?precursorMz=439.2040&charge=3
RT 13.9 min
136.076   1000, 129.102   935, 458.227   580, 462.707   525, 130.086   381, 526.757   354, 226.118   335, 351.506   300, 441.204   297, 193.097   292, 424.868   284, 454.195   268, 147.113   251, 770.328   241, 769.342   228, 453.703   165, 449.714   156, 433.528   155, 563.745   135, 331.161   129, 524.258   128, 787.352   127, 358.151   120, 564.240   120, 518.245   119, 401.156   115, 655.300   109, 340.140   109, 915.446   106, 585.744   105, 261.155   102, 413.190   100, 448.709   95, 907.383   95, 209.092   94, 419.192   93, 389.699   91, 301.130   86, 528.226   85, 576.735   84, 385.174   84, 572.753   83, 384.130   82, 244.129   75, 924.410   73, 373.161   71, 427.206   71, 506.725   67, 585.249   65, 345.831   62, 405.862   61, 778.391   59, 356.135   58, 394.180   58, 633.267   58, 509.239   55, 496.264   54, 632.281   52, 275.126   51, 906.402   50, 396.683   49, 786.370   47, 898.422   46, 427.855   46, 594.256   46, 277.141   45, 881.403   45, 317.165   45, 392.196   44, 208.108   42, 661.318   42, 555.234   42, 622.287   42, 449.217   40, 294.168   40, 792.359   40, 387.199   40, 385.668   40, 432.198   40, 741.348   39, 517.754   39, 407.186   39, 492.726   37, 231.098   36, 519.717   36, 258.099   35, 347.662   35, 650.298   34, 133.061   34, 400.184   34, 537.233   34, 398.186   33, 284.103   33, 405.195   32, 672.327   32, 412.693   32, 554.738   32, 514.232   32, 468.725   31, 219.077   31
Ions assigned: 129.102 (y1-H2O), 130.086 (y1-NH3), 136.076 (immonium Y), 147.113 (y1), 231.098 (int. TE), 244.129 (y2-NH3), 261.155 (y2), 275.126 (int. HH), 294.168 (int. HR), 301.130 (int. YH), 347.662 (b5++), 351.506 (y8+++), 373.161 (a3), 387.199 (int. RTE), 389.699 (y6++), 392.196 (y3), 398.186 (b6++), 401.156 (b3), 405.862 (y9+++), 433.528 (parent-NH3+++), 449.217 (y7-H2O++), 449.714 (y7-NH3++), 453.703 (b7-H2O++), 454.195 (b7-NH3++), 458.227 (y7++), 462.707 (b7++), 517.754 (y8-H2O++), 518.245 (y8-NH3++), 519.717 (b8-NH3++), 524.258 (int. HRTE), 526.757 (y8++), 528.226 (b8++), 576.735 (b9-NH3++), 585.249 (b9++), 622.287 (y5), 778.391 (y6), 898.422 (y7-NH3), 906.402 (b7-H2O), 907.383 (b7-NH3), 915.446 (y7), 924.410 (b7)
First choice: (carb)-GYHHRTEMNK
Est. probability: 0.80
Could also be: n/a
Observed mass: 1314.590 Da

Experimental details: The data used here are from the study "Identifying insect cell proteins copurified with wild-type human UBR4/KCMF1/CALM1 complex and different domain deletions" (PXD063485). Taxonomy: Trichoplusia ni. The sample: strain: High Five cells; material: purified recombinant human UBR4/KCMF1/CALM1 complex with copurified insect proteins; extract: HisTrap affinity and size-exclusion purification. Proteolysis: trypsin. The instrument was Orbitrap Exploris 480, and the fragmentation method was HCD.